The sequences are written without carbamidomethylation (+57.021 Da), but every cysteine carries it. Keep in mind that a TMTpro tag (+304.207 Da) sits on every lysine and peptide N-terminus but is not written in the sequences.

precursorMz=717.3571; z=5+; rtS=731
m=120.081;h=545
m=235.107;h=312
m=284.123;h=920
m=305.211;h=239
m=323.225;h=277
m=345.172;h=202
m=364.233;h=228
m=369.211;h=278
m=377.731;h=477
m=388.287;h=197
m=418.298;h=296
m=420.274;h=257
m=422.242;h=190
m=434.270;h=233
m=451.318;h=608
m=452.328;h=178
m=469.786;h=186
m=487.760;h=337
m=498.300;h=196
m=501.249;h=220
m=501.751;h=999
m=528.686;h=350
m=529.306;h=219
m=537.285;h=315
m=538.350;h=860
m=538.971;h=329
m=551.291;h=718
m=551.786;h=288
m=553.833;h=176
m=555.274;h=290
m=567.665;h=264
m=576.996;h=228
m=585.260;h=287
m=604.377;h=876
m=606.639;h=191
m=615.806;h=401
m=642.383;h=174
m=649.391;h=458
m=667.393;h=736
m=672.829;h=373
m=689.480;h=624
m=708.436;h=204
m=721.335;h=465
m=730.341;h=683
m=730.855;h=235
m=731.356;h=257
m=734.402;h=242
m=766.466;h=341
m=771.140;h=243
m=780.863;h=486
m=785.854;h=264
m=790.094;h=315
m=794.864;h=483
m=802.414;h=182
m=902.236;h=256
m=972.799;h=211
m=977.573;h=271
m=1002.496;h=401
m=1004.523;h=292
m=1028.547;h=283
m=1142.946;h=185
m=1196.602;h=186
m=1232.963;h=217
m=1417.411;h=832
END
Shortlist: {"SHCIAEVENDEMPADLPSLAADFVESK": "confident, 99%"}
Mods: only the fixed ones
Theoretical neutral mass: 3581.7515 Da
Precursor error: -0.7 ppm
Cleavages seen: 15 of 26
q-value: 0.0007
Protein's organism: Homo sapiens
Peak annotations: 501.751 is b6++ | 284.123 is int. PAD | 538.350 is y2 | 667.393 is y3 | 551.291 is b7++ | 730.341 is b10++ | 451.318 is y1 | 120.081 is F immonium | 794.864 is b11++ | 721.335 is b10-H2O++ | 649.391 is y3-H2O | 615.806 is b8++ | 1002.496 is b6 | 672.829 is b9++ | 766.466 is y4 | 555.274 is int. PSLAAD | 1028.547 is y6 | 369.211 is int. PSLA | 785.854 is b11-H2O++ | 734.402 is y11++ | 305.211 is cleaved tag | 529.306 is b2 | 345.172 is b3++ | 802.414 is b4

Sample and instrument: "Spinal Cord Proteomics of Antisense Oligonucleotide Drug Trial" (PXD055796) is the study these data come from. The biological material was derived from Homo sapiens. Sample details: run type: fraction series; material: spinal cord tissue; extract: high-pH reversed-phase peptide fraction; fraction: 54. Digestion was done with trypsin. Recorded with HCD fragmentation (instrument: Orbitrap Astral).